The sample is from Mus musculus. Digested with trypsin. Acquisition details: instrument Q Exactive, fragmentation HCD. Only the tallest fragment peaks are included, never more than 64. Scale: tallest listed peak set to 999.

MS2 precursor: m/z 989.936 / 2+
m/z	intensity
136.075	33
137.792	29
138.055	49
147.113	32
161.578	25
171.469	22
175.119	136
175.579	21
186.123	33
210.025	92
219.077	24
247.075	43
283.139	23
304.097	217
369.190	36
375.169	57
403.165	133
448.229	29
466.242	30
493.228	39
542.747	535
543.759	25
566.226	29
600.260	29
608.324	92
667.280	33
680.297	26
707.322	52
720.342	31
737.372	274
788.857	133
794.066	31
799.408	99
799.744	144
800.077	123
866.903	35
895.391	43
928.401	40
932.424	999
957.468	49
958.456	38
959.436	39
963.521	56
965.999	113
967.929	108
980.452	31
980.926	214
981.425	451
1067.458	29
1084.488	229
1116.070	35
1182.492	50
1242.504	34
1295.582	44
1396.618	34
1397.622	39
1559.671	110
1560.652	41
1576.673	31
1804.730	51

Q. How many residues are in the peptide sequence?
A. 16 amino acid residues.

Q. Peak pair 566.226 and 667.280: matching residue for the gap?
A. The interval measures 101.054 and matches threonine (T), residue mass 101.048.

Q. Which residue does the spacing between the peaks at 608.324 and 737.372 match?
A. The distance between the peaks is 129.048, which fits the residue mass of glutamate (E), 129.043.

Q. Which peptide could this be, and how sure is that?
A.
  DMGVYTLDMTDENYRR (confidence 0.99)

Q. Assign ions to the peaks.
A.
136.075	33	immonium Y
137.792	29	n/a
138.055	49	n/a
147.113	32	n/a
161.578	25	n/a
171.469	22	n/a
175.119	136	y1+
175.579	21	n/a
186.123	33	n/a
210.025	92	n/a
219.077	24	a2+
247.075	43	b2+
283.139	23	n/a
304.097	217	b3+
369.190	36	n/a
375.169	57	a4+
403.165	133	b4+
448.229	29	n/a
466.242	30	n/a
493.228	39	int(YTLD)
542.747	535	y8++
543.759	25	n/a
566.226	29	b5+
600.260	29	y9++
608.324	92	y4+
667.280	33	b6+
680.297	26	n/a
707.322	52	y11++
720.342	31	y5-NH3+
737.372	274	y5+
788.857	133	y12++
794.066	31	n/a
799.408	99	n/a
799.744	144	n/a
800.077	123	n/a
866.903	35	y14++
895.391	43	b8+
928.401	40	n/a
932.424	999	y15++
957.468	49	n/a
958.456	38	n/a
959.436	39	n/a
963.521	56	n/a
965.999	113	n/a
967.929	108	n/a
980.452	31	n/a
980.926	214	precursor-H2O++
981.425	451	precursor-NH3++
1067.458	29	y8-NH3+
1084.488	229	y8+
1116.070	35	n/a
1182.492	50	y9-NH3+
1242.504	34	b11+
1295.582	44	y10-NH3+
1396.618	34	y11-NH3+
1397.622	39	y11-NH3+ isotope
1559.671	110	y12-NH3+
1560.652	41	n/a
1576.673	31	n/a
1804.730	51	n/a

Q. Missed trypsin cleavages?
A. Number missed: 1, directly after R15.

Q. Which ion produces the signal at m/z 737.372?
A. The peak at m/z 737.372 is the ion y5+, which here means the last 5 residues (ENYRR), charge 1+.